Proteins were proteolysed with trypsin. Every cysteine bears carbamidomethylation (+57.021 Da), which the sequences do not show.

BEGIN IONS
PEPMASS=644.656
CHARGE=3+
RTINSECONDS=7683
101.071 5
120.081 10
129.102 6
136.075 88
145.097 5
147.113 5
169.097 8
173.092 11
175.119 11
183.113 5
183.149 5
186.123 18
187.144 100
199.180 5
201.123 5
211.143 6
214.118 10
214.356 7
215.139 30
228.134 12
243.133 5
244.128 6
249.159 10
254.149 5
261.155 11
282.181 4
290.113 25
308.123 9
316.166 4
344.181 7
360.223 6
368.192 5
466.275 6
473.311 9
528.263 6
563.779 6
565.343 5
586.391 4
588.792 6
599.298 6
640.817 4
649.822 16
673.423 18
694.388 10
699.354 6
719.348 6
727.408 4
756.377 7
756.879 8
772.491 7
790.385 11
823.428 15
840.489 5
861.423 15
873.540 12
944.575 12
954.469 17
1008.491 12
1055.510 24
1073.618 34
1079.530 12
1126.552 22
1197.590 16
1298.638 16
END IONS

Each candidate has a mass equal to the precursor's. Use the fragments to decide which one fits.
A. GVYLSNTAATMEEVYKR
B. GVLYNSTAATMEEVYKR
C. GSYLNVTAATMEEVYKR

C (GSYLNVTAATMEEVYKR).

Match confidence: 0.99
Interpreted peaks:
- imm(Y), 136.075
- b3-H2O+, 290.113
- y8+, 1055.510
- y9+, 1126.552
- y7+, 954.469
- y10+, 1197.590
- y11+, 1298.638
- y11++, 649.822
- y6+, 823.428
- y1+, 175.119
- y5+, 694.388
- b3+, 308.123
- y13++ iso1, 756.879
- y13++, 756.377
- y12++, 699.354
- internal TAA, 244.128
- y3+, 466.275
- y10++, 599.298
- y9++, 563.779
- y8++, 528.263
- y4+, 565.343
- y11-H2O++, 640.817